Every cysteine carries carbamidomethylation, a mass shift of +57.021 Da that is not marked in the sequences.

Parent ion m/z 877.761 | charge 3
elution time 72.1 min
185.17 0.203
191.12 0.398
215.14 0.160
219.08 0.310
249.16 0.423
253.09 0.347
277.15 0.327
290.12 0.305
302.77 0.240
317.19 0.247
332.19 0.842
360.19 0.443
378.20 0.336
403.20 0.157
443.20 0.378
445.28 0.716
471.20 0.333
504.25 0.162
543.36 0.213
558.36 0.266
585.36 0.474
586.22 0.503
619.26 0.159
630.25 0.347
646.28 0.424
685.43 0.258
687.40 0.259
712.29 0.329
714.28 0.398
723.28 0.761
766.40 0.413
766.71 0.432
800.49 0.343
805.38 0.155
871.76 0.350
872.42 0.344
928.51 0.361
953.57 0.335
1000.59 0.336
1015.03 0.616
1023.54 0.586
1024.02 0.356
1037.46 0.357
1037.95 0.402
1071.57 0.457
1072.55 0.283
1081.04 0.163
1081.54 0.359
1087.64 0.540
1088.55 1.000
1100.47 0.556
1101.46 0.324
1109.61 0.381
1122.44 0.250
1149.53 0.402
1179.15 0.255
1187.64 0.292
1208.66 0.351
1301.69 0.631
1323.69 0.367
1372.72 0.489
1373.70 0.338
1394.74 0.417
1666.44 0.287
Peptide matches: {"AFDHDGAGSIEHADVSSILEILGQK with a sodium ion in place of a proton (+21.982 Da); the site is not settled": "90%"}
Source protein: RH03361p (TpnC4, Q8SZM6) | Protein positions: 20-44 | Precursor neutral mass: 2630.261 Da
Peak annotations: a2 (191.12); DH internal (253.09); y3 (332.19); a4 (443.20); y4 (445.28); b4 (471.20); y5 (558.36); b5 (586.22); b12(2+) (619.26); y6 (687.40); b7 (714.28); b14(2+) (723.28); y14(2+) (766.40); y22(3+) (766.71); y7 (800.49); precursor-18(3+) (871.76); y9 (1000.59); y20-17(2+) (1015.03); y20(2+) (1023.54); b20(2+) (1037.46); y21(2+) (1081.04); y21(2+)+i (1081.54); y10 (1087.64); b11 (1100.47); y12 (1323.69); y13 (1394.74)

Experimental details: Origin (species): Drosophila melanogaster. Conditions of this sample: material: flight muscle. Cleaved with trypsin. Instrument: Q Exactive HF (fragmentation by HCD).